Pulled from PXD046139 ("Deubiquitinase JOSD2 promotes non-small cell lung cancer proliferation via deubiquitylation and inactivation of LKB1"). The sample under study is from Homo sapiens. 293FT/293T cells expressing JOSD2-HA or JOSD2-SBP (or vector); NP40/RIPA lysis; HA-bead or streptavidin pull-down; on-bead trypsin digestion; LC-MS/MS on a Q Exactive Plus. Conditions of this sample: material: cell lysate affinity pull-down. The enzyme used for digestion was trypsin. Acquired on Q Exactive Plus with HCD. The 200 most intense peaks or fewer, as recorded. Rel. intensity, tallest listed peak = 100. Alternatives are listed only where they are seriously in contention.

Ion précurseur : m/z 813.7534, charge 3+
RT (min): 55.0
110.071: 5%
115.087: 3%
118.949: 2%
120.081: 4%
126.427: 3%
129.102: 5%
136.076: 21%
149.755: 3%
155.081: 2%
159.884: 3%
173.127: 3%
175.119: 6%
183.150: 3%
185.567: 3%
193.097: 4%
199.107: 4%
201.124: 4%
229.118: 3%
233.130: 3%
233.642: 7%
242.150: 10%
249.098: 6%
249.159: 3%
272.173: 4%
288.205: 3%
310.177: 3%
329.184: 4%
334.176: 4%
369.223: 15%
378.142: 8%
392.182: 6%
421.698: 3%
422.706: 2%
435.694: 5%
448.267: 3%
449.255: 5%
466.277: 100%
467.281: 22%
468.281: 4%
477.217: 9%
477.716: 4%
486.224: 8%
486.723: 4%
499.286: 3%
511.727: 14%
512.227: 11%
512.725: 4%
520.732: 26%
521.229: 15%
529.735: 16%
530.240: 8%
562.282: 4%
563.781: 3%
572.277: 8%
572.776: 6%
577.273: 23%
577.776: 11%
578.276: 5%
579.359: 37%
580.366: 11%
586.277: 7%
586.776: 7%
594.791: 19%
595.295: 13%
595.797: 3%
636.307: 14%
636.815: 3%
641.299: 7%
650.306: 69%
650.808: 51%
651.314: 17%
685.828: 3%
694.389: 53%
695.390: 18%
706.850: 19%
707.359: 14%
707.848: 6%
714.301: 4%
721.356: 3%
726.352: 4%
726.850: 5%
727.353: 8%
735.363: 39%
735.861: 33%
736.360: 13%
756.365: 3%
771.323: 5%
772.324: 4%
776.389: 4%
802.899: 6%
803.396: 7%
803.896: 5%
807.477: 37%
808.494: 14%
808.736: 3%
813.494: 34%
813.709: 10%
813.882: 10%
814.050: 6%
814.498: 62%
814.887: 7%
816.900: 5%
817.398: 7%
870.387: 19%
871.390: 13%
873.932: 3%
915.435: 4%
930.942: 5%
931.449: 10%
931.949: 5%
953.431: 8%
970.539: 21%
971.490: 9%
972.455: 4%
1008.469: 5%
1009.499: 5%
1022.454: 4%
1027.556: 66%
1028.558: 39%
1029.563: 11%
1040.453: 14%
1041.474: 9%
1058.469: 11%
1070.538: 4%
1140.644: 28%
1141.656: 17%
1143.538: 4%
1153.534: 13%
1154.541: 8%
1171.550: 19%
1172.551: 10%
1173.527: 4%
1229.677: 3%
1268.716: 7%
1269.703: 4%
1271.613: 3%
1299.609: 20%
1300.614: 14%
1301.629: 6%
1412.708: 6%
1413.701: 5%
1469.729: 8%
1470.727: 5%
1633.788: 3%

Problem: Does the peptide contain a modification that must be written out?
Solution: Yes, as follows: cyclisation to pyroglutamate on the N-terminus.

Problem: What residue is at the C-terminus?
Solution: The residue is arginine (R).

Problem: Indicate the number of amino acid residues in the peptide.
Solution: The peptide is 22 residues long.

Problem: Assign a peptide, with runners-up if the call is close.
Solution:
1. (pyro)-QHEAQHGVTSLQLGYIDLPPPR (confidence 99%)

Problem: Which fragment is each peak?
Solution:
175.119  y1
272.173  y2
369.223  y3
466.277  y4
233.642  y4 2+
579.359  y5
694.389  y6
807.477  y7
970.539  y8
1027.556  y9
1140.644  y10
1268.716  y11
249.098  b2
378.142  b3
714.301  b6
771.323  b7
870.387  b8
435.694  b8 2+
486.224  b9 2+
1058.469  b10
529.735  b10 2+
1171.550  b11
586.277  b11 2+
1299.609  b12
650.306  b12 2+
1412.708  b13
706.850  b13 2+
1469.729  b14
735.363  b14 2+
816.900  b15 2+
930.942  b17 2+
448.267  y4-H2O
449.255  y4-NH3
953.431  b9-H2O
477.217  b9-H2O 2+
1040.453  b10-H2O
520.732  b10-H2O 2+
1153.534  b11-H2O
577.273  b11-H2O 2+
641.299  b12-H2O 2+
726.352  b14-H2O 2+
726.850  b14-NH3 2+
1271.613  a12
173.127  int VT-CO
201.124  int VT
229.118  int ID
242.150  int LQ
329.184  int SLQ
334.176  int LGY
392.182  int YID
110.071  H immonium
136.076  Y immonium
467.281  y4 M+1
468.281  y4 M+2
477.716  b9-H2O 2+ M+1
486.723  b9 2+ M+1
521.229  b10-H2O 2+ M+1
530.240  b10 2+ M+1
577.776  b11-H2O 2+ M+1
578.276  b11-H2O 2+ M+2
580.366  y5 M+1
586.776  b11 2+ M+1
650.808  b12 2+ M+1
651.314  b12 2+ M+2
695.390  y6 M+1
727.353  b14-NH3 2+ M+1
735.861  b14 2+ M+1
736.360  b14 2+ M+2
772.324  b7 M+1
817.398  b15 2+ M+1
871.390  b8 M+1
931.449  b17 2+ M+1
931.949  b17 2+ M+2
1028.558  y9 M+1
1029.563  y9 M+2
1141.656  y10 M+1
1154.541  b11-H2O M+1
1172.551  b11 M+1
1300.614  b12 M+1
1413.701  b13 M+1
1470.727  b14 M+1

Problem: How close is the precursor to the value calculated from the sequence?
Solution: We calculate m/z 813.7520, so the error is +1.7 ppm.

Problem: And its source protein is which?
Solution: POZ-, AT hook-, and zinc finger-containing protein 1 (PATZ1, Q9HBE1), residues 309 to 330.